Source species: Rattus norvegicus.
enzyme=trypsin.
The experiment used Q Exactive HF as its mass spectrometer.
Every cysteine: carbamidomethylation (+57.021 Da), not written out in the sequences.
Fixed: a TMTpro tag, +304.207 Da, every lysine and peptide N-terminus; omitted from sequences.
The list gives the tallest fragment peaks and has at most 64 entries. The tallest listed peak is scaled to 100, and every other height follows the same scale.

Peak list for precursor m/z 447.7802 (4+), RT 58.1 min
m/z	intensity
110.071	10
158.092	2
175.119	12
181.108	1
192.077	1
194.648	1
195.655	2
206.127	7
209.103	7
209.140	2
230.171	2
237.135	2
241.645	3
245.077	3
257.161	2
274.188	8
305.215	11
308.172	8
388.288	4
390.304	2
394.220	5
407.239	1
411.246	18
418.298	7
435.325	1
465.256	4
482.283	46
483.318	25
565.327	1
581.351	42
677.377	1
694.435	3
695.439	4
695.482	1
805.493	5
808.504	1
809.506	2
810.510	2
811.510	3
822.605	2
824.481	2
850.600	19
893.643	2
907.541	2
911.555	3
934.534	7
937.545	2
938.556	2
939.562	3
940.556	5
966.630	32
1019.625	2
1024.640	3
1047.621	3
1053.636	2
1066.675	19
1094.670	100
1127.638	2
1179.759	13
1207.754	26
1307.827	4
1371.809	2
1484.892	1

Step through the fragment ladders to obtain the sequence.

The precursor ion at m/z 447.7802 carries charge 4+, so its neutral mass is 1787.092 Da.

The y series goes from the C-terminus, and its starting value is water plus a proton (19.018):
y1 175.119: +156.101 = R
y2 274.188: +99.069 = V
y3 411.246: +137.058 = H
y4 482.283: +71.037 = A
y5 581.351: +99.068 = V
y6 694.435: +113.084 = L/I
Remaining mass between the last y ion and MH+: 1093.66 = an unassigned stretch

In the b series, reading runs from the N-terminus and begins at a proton (1.007):
b1 418.298: +417.291 = L/I with the terminal +304.21
b2 850.600: +432.302 = K(+304.21)
b4 1094.670: +244.070 = a gap consistent with D + E, or M(+15.99) + P
b5 1207.754: +113.084 = L/I

These singly charged ions give only part of the sequence: LK[244.070]LVAHVR. L is written for L/I.

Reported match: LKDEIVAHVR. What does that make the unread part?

- DE: calculated 244.070, observed 244.070
Its calculated mass is 1787.091 Da, and the precursor gives 1787.092.

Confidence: 99%
Annotated peaks: 110.071 -> H immonium | 158.092 -> y1-NH3 | 175.119 -> y1 | 181.108 -> internal AH-CO | 206.127 -> y3++ | 209.103 -> internal AH | 209.140 -> internal HV-CO | 237.135 -> internal HV | 241.645 -> y4++ | 245.077 -> internal DE | 257.161 -> y2-NH3 | 274.188 -> y2 | 305.215 -> tag ion | 308.172 -> internal VAH | 390.304 -> a1 | 394.220 -> y3-NH3 | 407.239 -> internal VAHV | 411.246 -> y3 | 418.298 -> b1 | 465.256 -> y4-NH3 | 482.283 -> y4 | 483.318 -> b3++ | 581.351 -> y5 | 677.377 -> internal KDE | 694.435 -> y6 | 822.605 -> a2 | 850.600 -> b2 | 1066.675 -> a4 | 1094.670 -> b4 | 1179.759 -> a5 | 1207.754 -> b5